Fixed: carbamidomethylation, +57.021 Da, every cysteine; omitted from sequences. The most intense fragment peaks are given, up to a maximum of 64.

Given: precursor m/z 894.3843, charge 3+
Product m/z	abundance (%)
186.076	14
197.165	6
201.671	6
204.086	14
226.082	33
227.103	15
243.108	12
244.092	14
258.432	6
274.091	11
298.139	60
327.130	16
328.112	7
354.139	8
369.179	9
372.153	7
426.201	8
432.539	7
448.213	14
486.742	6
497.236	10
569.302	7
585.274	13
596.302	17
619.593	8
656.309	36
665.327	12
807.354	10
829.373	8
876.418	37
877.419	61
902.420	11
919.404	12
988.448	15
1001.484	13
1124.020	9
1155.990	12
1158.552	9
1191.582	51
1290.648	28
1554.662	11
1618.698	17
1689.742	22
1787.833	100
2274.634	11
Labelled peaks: 226.082 b2-H2O | 244.092 b2 | 327.130 PDN internal | 354.139 b3-H2O | 372.153 b3 | 448.213 y4 | 585.274 y5 | 656.309 y6 | 902.420 y8 | 1001.484 y9 | 1618.698 y15 | 1689.742 y16
Best candidate: ENQPDNFFAGGEDCVVM[Oxidation]VAHESGR
Chance of being right: 90%
Not ruled out: nothing close
Mods: oxidation on M17
Calculated mass: 2680.1282 Da
Error: +1.1 ppm
Matched intensity: 25%
Bonds covered: 9 of 23
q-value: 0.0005
Taxon: Homo sapiens
Stretches of unproven order: E1-N2, P4-F8, G10-V15, M17-V18, E21-R24

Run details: Sample origin: Homo sapiens. Enzyme used for proteolysis: trypsin. Source instrument: Q Exactive. These are deconvoluted peaks, so an ion of higher charge, the precursor included, can appear at its 1+ m/z.